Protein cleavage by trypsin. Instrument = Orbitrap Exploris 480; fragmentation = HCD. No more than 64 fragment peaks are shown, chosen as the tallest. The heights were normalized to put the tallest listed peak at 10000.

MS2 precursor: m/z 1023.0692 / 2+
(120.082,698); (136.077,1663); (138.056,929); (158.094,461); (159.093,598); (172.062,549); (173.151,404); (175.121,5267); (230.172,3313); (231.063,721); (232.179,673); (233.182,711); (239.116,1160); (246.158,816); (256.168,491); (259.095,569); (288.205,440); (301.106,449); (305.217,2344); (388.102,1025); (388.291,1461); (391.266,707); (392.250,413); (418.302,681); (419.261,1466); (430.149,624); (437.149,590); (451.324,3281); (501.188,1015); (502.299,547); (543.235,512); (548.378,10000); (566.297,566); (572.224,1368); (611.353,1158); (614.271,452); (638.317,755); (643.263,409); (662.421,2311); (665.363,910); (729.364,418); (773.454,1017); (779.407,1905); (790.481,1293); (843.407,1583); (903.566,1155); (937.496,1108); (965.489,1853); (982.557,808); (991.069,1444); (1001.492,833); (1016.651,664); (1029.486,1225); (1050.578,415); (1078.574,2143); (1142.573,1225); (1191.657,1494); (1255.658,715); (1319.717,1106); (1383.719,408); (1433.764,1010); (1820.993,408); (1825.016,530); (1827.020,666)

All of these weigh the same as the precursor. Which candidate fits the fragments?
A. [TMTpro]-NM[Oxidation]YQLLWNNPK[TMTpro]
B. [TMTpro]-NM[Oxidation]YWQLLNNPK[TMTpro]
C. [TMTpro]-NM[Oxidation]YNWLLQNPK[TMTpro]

Answer: C
b and y ions matched: 7 for A, 7 for B and 14 for C.

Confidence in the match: very high, 99%
Fragment matches:
* 136.077 = imm. Y
* 159.093 = imm. W
* 305.217 = cleaved tag
* 391.266 = a1
* 419.261 = b1
* 451.324 = y1
* 502.299 = b2-CH4SO
* 548.378 = y2
* 566.297 = b2
* 662.421 = y3
* 665.363 = b3-CH4SO
* 729.364 = b3
* 773.454 = y4-NH3
* 779.407 = b4-CH4SO
* 790.481 = y4
* 843.407 = b4
* 903.566 = y5
* 965.489 = b5-CH4SO
* 991.069 = precursor-CH4SO^2
* 1001.492 = a5
* 1016.651 = y6
* 1029.486 = b5
* 1078.574 = b6-CH4SO
* 1142.573 = b6
* 1191.657 = b7-CH4SO
* 1255.658 = b7
* 1319.717 = b8-CH4SO
* 1383.719 = b8
* 1433.764 = b9-CH4SO